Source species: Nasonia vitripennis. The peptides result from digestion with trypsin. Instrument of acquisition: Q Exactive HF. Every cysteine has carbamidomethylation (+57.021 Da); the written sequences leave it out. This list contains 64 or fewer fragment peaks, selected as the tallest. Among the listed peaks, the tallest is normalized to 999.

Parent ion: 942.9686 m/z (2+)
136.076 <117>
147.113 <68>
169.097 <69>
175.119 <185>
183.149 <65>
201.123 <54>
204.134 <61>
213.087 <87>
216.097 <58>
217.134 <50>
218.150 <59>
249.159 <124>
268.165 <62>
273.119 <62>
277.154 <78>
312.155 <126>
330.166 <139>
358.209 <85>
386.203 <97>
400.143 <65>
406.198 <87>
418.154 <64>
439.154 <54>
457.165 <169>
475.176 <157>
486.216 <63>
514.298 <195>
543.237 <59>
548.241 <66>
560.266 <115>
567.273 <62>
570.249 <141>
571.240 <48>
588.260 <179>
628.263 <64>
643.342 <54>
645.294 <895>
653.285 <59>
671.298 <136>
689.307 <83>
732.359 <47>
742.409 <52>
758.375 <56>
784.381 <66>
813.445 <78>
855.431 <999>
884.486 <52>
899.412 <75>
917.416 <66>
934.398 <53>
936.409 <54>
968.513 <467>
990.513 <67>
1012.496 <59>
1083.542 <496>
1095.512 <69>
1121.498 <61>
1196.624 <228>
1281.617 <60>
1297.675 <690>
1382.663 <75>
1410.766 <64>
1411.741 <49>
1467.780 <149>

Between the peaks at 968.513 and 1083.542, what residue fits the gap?
The spacing of 115.029 matches aspartate (D), whose residue mass is 115.027.

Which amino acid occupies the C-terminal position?
Arginine, symbol R.

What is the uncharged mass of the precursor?
That works out to 1883.923 Da: (m/z − 1.00728) × 2.

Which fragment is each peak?
175.12: y1; 216.10: int. SGA; 268.17: int. LPG; 273.12: y2-NH3; 312.16: int. TID-H2O; 330.17: int. TID; 400.14: b5-H2O; 418.15: b5; 457.17: b6-H2O; 475.18: b6; 548.24: y5; 560.27: a7; 570.25: b7-H2O; 588.26: b7; 628.26: y6-NH3; 645.29: y6; 671.30: b8-H2O; 689.31: b8; 758.38: y7; 784.38: b9-H2O; 855.43: y8; 899.41: b10-H2O; 917.42: b10; 968.51: y9; 1012.50: b11-H2O; 1083.54: y10; 1196.62: y11; 1297.68: y12; 1410.77: y13; 1467.78: y14

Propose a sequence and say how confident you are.
SDSGAGITIDLPLPGSNDR - 99%

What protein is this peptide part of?
K Homology domain-containing protein (A0A7M7QJJ6), residues 476 to 494; number of other genes with the same peptide: 2.

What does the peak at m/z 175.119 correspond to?
The ion y1 gives the peak at m/z 175.119; it corresponds to the last residue (R), charge 1+.